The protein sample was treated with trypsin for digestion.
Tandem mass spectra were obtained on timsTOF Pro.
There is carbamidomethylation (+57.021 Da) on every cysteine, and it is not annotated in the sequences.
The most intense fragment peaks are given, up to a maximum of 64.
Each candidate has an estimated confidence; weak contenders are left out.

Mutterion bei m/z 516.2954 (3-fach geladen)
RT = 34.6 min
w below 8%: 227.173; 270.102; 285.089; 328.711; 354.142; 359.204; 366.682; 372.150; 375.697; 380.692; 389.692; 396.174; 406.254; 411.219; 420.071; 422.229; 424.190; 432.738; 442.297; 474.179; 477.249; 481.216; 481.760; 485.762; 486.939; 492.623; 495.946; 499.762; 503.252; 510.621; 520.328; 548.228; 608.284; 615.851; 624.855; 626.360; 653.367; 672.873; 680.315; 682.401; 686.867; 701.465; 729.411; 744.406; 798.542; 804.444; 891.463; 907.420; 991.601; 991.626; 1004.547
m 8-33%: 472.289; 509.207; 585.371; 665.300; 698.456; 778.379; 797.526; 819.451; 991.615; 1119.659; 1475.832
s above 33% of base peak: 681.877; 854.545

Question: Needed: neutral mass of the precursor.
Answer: By the relation M = (m/z − 1.00728) × 3, M is 1545.864 Da.

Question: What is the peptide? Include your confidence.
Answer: ALGGEGAHGVLILSPR, high

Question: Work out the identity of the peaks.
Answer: 227.173 [int. LI], 359.204 [y3], 472.289 [y4], 481.760 [b11++], 510.621 [prec-NH3+++], 585.371 [y5], 615.851 [y12-H2O++], 624.855 [y12++], 653.367 [y13++], 672.873 [y14-H2O++], 681.877 [y14++], 698.456 [y6], 729.411 [y15-H2O++], 797.526 [y7], 854.545 [y8], 991.601 [y9], 1119.659 [y11], 1475.832 [y15]